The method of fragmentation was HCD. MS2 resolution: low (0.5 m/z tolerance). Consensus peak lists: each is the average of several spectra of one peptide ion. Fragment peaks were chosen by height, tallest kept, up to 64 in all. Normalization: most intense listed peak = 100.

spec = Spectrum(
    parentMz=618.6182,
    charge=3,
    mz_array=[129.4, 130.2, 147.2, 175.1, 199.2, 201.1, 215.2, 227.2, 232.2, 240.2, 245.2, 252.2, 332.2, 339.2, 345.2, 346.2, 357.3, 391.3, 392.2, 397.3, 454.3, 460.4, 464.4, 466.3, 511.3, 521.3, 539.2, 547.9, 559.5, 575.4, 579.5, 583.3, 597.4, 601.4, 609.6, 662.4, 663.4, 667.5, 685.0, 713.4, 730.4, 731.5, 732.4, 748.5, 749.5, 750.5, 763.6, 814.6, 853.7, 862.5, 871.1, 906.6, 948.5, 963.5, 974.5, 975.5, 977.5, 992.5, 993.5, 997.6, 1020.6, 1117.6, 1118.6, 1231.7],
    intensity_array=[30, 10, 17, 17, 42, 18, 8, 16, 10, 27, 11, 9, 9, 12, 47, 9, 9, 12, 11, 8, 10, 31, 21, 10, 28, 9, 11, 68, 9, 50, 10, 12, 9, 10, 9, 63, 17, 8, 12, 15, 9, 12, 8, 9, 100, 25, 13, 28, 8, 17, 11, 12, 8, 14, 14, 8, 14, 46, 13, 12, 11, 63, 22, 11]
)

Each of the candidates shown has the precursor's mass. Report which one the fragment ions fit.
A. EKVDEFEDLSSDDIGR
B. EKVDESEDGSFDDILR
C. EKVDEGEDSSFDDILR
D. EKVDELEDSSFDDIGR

The answer is EKVDEFEDLSSDDIGR, option A.

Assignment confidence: 0.99
Peak annotations:
  175.1 y1
  232.2 y2
  345.2 y3
  460.4 y4
  575.4 y5
  662.4 y6
  749.5 y7
  862.5 y8
  977.5 y9
  357.3 b3
  601.4 b5
  748.5 b6
  992.5 b8
  215.2 y2-NH3
  240.2 b2-H2O
  339.2 b3-H2O
  454.3 b4-H2O
  583.3 b5-H2O
  730.4 b6-H2O
  974.5 b8-H2O
  731.5 b6-NH3 or y7-H2O
  663.4 y6 M+1
  750.5 y7 M+1
  975.5 b8-H2O M+1
  993.5 b8 M+1